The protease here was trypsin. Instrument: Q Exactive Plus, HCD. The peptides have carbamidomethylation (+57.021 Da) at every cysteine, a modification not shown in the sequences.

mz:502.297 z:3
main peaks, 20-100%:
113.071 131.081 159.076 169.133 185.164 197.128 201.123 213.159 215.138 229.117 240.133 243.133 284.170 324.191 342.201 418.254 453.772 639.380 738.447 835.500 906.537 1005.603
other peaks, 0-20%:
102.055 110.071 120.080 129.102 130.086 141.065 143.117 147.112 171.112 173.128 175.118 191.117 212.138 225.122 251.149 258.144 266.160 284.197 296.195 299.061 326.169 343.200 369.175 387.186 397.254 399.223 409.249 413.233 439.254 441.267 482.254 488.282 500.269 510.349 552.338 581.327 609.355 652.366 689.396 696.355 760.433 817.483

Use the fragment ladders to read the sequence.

The precursor has m/z 502.297 and charge 3+, which gives a neutral mass of 1503.869 Da.

y series, reading in from the C-terminus, initial value water plus a proton (19.018):
y1 147.112: +128.094 = K
y2 284.170: +137.058 = H
y3 397.254: +113.084 = L/I
y5 639.380: +242.126 = a gap that fits E + L/I, or K + N (order open)
y6 738.447: +99.067 = V
y7 835.500: +97.053 = P
y8 906.537: +71.037 = A
y9 1005.603: +99.066 = V
MH+ - last y ion: 499.27 = a gap that this step does not resolve

b series read N-terminus first; origin at a proton (1.007):
b2 159.076: +158.069 = a gap that fits A + S, or G + T (order open)
b3 258.144: +99.068 = V
b4 387.186: +129.042 = E
b5 500.269: +113.083 = L/I

Sequence with mass gaps: <gap 158.069>VELVAPV<gap 242.126>LHK. I and L are not distinguished.

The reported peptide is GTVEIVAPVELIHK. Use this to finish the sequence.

The gap of 158.069 is GT, calculated 158.069.
The gap of 242.126 is EL, calculated 242.127.
Calculated mass 1503.866 Da; observed 1503.869 Da.

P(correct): 99%
Peak annotations:
  147.112 y1
  284.170 y2
  397.254 y3
  639.380 y5
  738.447 y6
  835.500 y7
  418.254 y7 2+
  906.537 y8
  453.772 y8 2+
  1005.603 y9
  159.076 b2
  258.144 b3
  387.186 b4
  500.269 b5
  129.102 y1-H2O
  130.086 y1-NH3
  266.160 y2-H2O
  817.483 y7-H2O
  409.249 y7-H2O 2+
  141.065 b2-H2O
  240.133 b3-H2O
  369.175 b4-H2O
  482.254 b5-H2O
  581.327 b6-H2O
  652.366 b7-H2O
  131.081 a2
  143.117 internal VA-CO
  169.133 internal PV-CO
  171.112 internal VA
  173.128 internal TV-CO
  185.164 internal IV-CO
  197.128 internal PV
  201.123 internal TV
  213.159 internal IV
  215.138 internal EI-CO
  225.122 internal EI-H2O
  229.117 internal VE
  243.133 internal EI
  251.149 internal IH
  284.197 internal IVA
  324.191 internal VEI-H2O
  326.169 internal PVE
  342.201 internal VEI
  439.254 internal PVEL
  441.267 internal VEIV
  552.338 internal PVELI
  689.396 internal PVELIH
  102.055 imm. E
  110.071 imm. H